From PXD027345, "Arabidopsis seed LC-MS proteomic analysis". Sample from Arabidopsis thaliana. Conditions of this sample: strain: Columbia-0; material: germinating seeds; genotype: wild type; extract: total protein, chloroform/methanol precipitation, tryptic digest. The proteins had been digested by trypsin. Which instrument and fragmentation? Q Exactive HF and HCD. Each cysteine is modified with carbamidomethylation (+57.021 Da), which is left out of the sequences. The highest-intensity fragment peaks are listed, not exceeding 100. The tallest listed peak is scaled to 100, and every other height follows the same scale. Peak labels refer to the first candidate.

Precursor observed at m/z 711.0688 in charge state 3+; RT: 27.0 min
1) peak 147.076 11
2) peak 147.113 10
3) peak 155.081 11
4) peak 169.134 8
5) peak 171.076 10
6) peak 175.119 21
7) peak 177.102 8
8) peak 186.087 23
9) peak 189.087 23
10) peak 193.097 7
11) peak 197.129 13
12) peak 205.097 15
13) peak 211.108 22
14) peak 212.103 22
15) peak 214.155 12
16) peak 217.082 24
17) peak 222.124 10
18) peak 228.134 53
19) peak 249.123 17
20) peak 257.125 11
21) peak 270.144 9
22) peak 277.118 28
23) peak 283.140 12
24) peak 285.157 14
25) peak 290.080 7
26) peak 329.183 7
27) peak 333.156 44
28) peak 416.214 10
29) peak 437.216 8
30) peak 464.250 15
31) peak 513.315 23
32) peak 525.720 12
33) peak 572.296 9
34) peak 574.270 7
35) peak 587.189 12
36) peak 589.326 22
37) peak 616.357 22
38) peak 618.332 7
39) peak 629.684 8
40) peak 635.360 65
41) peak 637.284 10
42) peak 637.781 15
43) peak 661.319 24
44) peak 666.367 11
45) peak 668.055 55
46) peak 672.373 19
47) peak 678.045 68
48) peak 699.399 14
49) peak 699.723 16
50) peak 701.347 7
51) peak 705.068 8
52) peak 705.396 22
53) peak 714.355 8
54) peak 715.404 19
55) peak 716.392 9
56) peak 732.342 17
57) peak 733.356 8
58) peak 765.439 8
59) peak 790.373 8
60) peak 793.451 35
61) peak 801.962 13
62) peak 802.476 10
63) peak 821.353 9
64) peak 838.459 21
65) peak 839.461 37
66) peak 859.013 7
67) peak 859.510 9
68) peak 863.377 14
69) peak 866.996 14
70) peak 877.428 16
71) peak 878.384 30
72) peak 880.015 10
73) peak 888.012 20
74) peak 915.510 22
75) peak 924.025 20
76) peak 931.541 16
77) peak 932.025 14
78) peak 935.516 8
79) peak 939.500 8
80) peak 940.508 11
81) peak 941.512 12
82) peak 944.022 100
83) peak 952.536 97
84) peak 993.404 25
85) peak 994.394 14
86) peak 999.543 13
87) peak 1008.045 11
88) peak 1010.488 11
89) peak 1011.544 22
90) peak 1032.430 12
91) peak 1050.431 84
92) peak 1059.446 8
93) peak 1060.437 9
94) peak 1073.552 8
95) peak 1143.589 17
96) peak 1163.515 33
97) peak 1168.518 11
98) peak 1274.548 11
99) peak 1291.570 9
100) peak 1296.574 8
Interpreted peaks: y6 (714.355); y10^2 (589.326); y16^2 (924.025); y16^3 (616.357); y17^2 (952.536); y17^3 (635.360); y18^3 (678.045); b2 (228.134); b3 (285.157); b15^2 (801.962); b16^2 (880.015); y12-NH3^2 (715.404); y16-NH3^2 (915.510); y17-NH3^2 (944.022); y18-NH3^2 (1008.045); b2-NH3 (211.108); b15-NH3^2 (793.451); parent-H2O^3 (705.068); parent-NH3^3 (705.396); int. QGP (283.140)
Potential peptides:
- VQGPFGVIRPPLRGQRPQE (confidence 0.85)
- anything else (confidence 0.15)
Modifications: none
Chemical formula: C95H155N31O25
Theoretical neutral mass: 2130.1810 Da
Precursor mass error: +1.7 ppm
Matched intensity: 34%
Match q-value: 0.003
Peptide ends: one end was not made by the enzyme